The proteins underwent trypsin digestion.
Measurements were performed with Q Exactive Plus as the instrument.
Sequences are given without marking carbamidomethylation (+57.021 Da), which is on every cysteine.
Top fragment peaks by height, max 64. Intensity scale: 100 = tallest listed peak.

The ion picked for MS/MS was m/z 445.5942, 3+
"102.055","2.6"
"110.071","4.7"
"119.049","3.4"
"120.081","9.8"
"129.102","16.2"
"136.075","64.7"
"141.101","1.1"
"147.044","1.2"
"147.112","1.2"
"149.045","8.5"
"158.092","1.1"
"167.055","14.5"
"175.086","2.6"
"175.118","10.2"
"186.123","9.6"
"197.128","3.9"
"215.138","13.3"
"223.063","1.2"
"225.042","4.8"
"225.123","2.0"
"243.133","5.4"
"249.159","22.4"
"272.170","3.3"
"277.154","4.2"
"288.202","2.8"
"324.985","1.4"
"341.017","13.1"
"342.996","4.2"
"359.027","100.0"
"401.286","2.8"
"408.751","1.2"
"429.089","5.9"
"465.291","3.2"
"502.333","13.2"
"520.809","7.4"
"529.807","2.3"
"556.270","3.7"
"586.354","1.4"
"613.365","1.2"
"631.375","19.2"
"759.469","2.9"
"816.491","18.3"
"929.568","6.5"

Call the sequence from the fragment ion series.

The uncharged mass of the precursor at m/z 445.5942 (3+) is 1333.761 Da.

y ladder, read from the C-terminal end, beginning with water plus a proton (19.018):
y1 175.118: +156.100 = R
y2 288.202: +113.084 = L/I
y3 401.286: +113.084 = L/I
y4 502.333: +101.047 = T
y5 631.375: +129.042 = E
y6 759.469: +128.094 = K
y7 816.491: +57.022 = G
y8 929.568: +113.077 = L/I
What remains between the final y ion and the whole peptide (MH+)? 405.20 = an unread stretch

That gives (405.20 Da)LGKETLLR; these steps do not settle the rest. L stands for leucine or isoleucine, which have the same mass.

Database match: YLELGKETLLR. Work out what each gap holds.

Gap 405.20 -> YLE (405.190)
Whole peptide: calculated 1333.761 Da, measured 1333.761.

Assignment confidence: near certain
Assigned peaks: 175.12 (y1); 288.20 (y2); 401.29 (y3); 502.33 (y4); 631.38 (y5); 759.47 (y6); 816.49 (y7); 408.75 (y7^2+); 929.57 (y8); 465.29 (y8^2+); 529.81 (y9^2+); 586.35 (y10^2+); 277.15 (b2); 158.09 (y1-NH3); 613.37 (y5-H2O); 520.81 (y9-H2O^2+); 249.16 (a2); 186.12 (int(GK)); 197.13 (int(TL-H2O)); 215.14 (int(TL)); 225.12 (int(LE-H2O)); 243.13 (int(LE)); 102.06 (imm. E); 136.08 (imm. Y)